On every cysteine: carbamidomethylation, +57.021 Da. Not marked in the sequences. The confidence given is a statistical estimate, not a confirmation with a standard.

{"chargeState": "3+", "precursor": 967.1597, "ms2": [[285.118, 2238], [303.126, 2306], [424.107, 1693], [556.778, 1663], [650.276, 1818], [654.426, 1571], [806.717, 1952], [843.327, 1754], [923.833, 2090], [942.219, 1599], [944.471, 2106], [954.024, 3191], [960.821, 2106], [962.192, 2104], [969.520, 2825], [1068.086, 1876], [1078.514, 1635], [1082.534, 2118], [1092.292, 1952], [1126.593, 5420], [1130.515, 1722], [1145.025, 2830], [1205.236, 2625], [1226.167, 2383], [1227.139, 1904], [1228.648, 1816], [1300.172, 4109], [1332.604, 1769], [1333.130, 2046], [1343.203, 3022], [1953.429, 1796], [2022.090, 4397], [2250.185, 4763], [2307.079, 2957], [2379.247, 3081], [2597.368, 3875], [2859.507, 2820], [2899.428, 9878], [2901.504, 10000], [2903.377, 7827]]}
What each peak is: 954.02 -> y(17)(2+) | 2022.09 -> y(18) | 1068.09 -> y(19)(2+) | 2250.19 -> y(20) | 2379.25 -> y(21) | 2597.37 -> y(23) | 303.13 -> b(3) | 650.28 -> b(6) | 285.12 -> b(3)-H2O
Candidate sequences:
#1 TNSFAEDLDLEGETLLTPITHVSQLR, 60%
Observed mass: 2898.457 Da

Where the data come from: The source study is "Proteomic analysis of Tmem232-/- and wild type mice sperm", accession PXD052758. The origin of the sample is Mus musculus. Conditions of this sample: material: sperm from caudal epididymis; time: 8 weeks old; multiplexed genotypes: Tmem232 knockout and wild type. The digestion used trypsin. Tandem mass spectra were obtained on timsTOF Pro. The software merged each recognised isotope cluster into one peak at charge 1.